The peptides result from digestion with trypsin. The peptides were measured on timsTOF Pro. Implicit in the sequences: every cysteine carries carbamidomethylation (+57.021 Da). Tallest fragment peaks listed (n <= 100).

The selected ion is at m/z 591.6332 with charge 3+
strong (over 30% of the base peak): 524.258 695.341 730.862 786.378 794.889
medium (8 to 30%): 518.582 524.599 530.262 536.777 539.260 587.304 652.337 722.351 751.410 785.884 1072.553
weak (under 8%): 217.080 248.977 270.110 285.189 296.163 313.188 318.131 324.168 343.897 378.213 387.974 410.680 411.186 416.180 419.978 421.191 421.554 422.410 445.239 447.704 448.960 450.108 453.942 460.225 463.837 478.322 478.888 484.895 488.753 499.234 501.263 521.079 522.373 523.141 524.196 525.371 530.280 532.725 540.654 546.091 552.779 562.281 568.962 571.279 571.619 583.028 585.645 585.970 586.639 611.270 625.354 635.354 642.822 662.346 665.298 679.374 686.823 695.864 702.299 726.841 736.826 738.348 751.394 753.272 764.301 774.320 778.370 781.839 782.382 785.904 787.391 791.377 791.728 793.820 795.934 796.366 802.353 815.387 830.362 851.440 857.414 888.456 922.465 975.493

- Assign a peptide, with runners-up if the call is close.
  1) AIQASETPSHVLYSNR, high

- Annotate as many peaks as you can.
  730.86 y13^2+; 794.89 y14^2+; 786.38 y14-NH3^2+; 695.34 y12^2+; 587.30 y10^2+; 1072.55 y9; 785.88 y14-H2O^2+; 539.26 y4; 530.26 y14^3+; 751.41 y6; 722.35 y13-NH3^2+; 652.34 y5; 536.78 y9^2+; 585.97 p-NH3^3+; 313.19 b3; 217.08 int SE; 851.44 y15^2+; 285.19 a3; 296.16 b3-NH3; 686.82 y12-NH3^2+; 888.46 y7; 642.82 y11-H2O^2+; 975.49 y8; 791.38 b15-NH3^2+; 552.78 b11-NH3^2+; 318.13 int SET; 324.17 int SHV; 416.18 int QASE